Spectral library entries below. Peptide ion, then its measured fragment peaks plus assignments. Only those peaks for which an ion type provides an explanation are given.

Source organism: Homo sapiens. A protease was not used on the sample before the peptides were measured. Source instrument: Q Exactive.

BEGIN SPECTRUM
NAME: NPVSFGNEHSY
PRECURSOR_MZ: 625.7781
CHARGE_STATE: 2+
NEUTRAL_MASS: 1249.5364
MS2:
120.08 (I=5) Imm-F
136.08 (I=7) Imm-Y
169.13 (I=14) int. PV-CO
182.08 (I=12) y1
184.11 (I=6) a2
187.11 (I=2) int. VS
195.08 (I=8) b2-NH3
197.13 (I=6) int. PV
212.10 (I=17) b2
225.10 (I=11) int. HS
266.15 (I=4) int. PVS-H2O
267.11 (I=6) int. EH
269.11 (I=3) y2
284.16 (I=3) int. PVS
293.16 (I=10) b3-H2O
294.14 (I=39) b3-NH3
311.17 (I=24) b3
354.14 (I=3) int. EHS
380.19 (I=5) b4-H2O
381.18 (I=6) b4-NH3
388.16 (I=5) y3-H2O
398.21 (I=4) b4
406.17 (I=23) y3
438.17 (I=7) int. GNEH
535.22 (I=10) y4
559.75 (I=3) y10-H2O 2+
649.26 (I=4) y5
688.27 (I=5) y6-H2O
706.28 (I=43) y6
835.33 (I=6) y7-H2O
853.34 (I=32) y7
922.37 (I=23) y8-H2O
940.38 (I=100) y8
1021.44 (I=5) y9-H2O
1039.45 (I=23) y9
1136.50 (I=13) y10
END SPECTRUM
Match confidence: very strong, 99%

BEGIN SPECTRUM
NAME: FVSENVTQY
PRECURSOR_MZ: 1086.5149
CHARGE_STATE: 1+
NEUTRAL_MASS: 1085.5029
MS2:
214.12 (I=7) int. NV
219.15 (I=6) a2
230.11 (I=16) int. TQ
247.14 (I=9) b2
292.13 (I=6) y2-H2O
297.16 (I=4) int. NVT-H2O
310.14 (I=12) y2
315.17 (I=5) int. NVT
331.12 (I=27) int. SEN
334.18 (I=6) b3
343.16 (I=5) int. ENV
411.19 (I=27) y3
430.19 (I=40) int. VSEN
443.23 (I=9) int. NVTQ
445.21 (I=11) b4-H2O
463.22 (I=7) b4
559.25 (I=18) b5-H2O
560.23 (I=37) b5-NH3
577.26 (I=61) b5
624.29 (I=10) y5
648.34 (I=22) a6
658.32 (I=25) b6-H2O
659.30 (I=72) b6-NH3
676.33 (I=100) b6
749.38 (I=5) a7
759.37 (I=30) b7-H2O
760.35 (I=28) b7-NH3
777.38 (I=35) b7
822.36 (I=6) y7-H2O
823.35 (I=6) y7-NH3
840.37 (I=17) y7
887.43 (I=32) b8-H2O
888.41 (I=19) b8-NH3
905.44 (I=41) b8
1069.49 (I=23) prec-NH3
END SPECTRUM
Match confidence: very strong, 99%

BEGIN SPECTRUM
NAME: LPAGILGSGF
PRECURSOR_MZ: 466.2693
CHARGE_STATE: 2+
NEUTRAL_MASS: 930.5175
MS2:
166.09 (I=100) y1
183.15 (I=6) a2
211.15 (I=9) b2
223.11 (I=50) y2
226.12 (I=18) int. PAG
242.15 (I=5) int. AGI
310.14 (I=6) y3
311.21 (I=36) a4
339.20 (I=50) b4
349.15 (I=15) y4-H2O
371.23 (I=12) int. ILGS
424.29 (I=30) a5
452.29 (I=64) b5
462.23 (I=5) y5-H2O
509.31 (I=9) int. PAGILG
537.38 (I=13) a6
565.37 (I=8) b6
622.39 (I=9) b7
691.42 (I=10) b8-H2O
738.45 (I=7) a9
748.44 (I=7) b9-H2O
766.45 (I=7) b9
END SPECTRUM
Match confidence: very strong, 99%

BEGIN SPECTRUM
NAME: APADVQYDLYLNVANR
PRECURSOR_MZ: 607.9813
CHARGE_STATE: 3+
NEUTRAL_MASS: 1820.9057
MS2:
136.08 (I=100) Imm-Y
175.12 (I=6) y1
289.16 (I=6) y2
355.16 (I=6) b4
360.20 (I=43) y3
383.20 (I=6) int. PADV
454.23 (I=10) b5
459.27 (I=20) y4
556.28 (I=8) y5-NH3
573.31 (I=93) y5
582.29 (I=14) b6
686.40 (I=58) y6
849.45 (I=23) y7
860.37 (I=31) b8
955.45 (I=10) b9-H2O
973.47 (I=29) b9
1136.53 (I=15) b10
END SPECTRUM
Match confidence: very strong, 99%

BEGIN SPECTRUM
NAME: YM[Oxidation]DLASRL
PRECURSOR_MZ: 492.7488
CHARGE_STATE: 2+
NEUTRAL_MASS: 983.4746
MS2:
136.08 (I=40) Imm-Y
247.11 (I=11) b2-CH4SO
271.18 (I=1) y2-NH3
288.20 (I=1) y2
311.11 (I=6) b2
358.21 (I=2) y3-NH3
362.13 (I=3) b3-CH4SO
375.24 (I=8) y3
376.16 (I=2) int. M[Oxidation]DL
402.21 (I=3) y7-H2O 2+
411.22 (I=1) y7 2+
426.13 (I=11) b3
429.25 (I=1) y4-NH3
446.27 (I=30) y4
559.36 (I=30) y5
656.37 (I=2) y6-H2O
657.36 (I=2) y6-NH3
674.38 (I=100) y6
757.42 (I=24) y7-CH4SO
803.40 (I=1) y7-H2O
821.42 (I=20) y7
984.48 (I=2) prec
END SPECTRUM
Match confidence: very strong, 99%